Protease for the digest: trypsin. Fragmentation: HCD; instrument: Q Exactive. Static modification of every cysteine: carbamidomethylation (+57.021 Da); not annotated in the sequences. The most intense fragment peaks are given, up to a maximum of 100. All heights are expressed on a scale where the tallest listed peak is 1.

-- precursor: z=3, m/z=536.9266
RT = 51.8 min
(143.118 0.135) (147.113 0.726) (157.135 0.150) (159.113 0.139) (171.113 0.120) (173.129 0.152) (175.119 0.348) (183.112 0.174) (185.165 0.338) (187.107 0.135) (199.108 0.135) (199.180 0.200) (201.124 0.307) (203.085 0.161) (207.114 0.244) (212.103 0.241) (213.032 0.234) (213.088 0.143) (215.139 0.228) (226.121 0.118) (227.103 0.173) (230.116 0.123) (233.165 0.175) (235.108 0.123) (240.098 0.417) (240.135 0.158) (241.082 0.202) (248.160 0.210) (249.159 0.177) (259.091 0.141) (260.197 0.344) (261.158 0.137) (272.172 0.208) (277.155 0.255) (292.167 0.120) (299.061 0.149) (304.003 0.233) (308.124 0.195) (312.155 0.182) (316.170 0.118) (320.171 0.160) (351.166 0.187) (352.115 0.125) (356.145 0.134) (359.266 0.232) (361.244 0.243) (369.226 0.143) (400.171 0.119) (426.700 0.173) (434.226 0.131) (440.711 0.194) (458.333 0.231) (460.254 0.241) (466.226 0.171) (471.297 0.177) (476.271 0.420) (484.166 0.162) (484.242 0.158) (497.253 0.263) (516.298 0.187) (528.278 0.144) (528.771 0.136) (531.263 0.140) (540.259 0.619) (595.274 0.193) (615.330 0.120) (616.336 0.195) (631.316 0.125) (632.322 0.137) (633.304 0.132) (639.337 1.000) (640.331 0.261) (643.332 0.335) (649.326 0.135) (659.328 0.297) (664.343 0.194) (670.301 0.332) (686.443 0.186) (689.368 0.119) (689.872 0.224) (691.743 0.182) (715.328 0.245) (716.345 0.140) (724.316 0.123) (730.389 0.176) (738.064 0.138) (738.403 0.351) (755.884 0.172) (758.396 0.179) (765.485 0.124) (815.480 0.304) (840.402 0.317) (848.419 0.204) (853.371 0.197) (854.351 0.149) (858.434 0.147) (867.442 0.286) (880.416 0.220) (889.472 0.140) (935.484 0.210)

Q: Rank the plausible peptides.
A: EKEPEEEVYDLTK (confidence 99%)

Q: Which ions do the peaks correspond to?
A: y1+ +K = 147.113; y2+ +T = 248.160; y3+ +L = 361.244; y4+ +D = 476.271; y5+ +Y = 639.337; y5++ = 320.171; y6+ +V = 738.403; y7+ +E = 867.442; y7++ = 434.226; b4+ = 484.242; b2-H2O+ = 240.135; b4-H2O+ = 466.226; b5-H2O+ = 595.274; b6-H2O+ = 724.316; int. EPE = 356.145